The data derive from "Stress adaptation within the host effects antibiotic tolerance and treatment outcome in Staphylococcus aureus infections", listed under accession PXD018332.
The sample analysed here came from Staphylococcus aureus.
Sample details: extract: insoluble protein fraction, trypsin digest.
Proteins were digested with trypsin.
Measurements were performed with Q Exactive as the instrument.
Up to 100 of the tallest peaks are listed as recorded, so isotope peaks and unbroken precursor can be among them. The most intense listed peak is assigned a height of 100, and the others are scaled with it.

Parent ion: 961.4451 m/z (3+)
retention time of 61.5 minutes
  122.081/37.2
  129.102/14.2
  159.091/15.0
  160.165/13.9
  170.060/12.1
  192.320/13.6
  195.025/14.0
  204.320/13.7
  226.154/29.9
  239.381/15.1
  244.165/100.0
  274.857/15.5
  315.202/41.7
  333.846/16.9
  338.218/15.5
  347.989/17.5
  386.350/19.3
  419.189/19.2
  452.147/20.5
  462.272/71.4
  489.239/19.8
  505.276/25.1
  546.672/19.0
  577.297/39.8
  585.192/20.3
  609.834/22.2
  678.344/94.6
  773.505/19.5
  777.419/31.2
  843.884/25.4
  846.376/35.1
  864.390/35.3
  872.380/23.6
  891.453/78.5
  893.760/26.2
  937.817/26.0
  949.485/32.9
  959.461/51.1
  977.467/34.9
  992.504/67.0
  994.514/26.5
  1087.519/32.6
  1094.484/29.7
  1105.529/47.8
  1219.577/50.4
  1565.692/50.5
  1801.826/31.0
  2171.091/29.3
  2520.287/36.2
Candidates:
1. WPGSYSVSIQNVDDNNNTNVTDFAPK (medium)
2. PWGSYSVSIQNVDDNNNTNVTDFAPK (very low)
Assignments, taking the likeliest candidate:
244.165 → y2
315.202 → y3
462.272 → y4
577.297 → y5
678.344 → y6
777.419 → y7
891.453 → y8
992.504 → y9
864.390 → b8
977.467 → b9
1105.529 → b10
1219.577 → b11
129.102 → y1-H2O
226.154 → y2-H2O
846.376 → b8-H2O
959.461 → b9-H2O
1087.519 → b10-H2O
159.091 → immonium W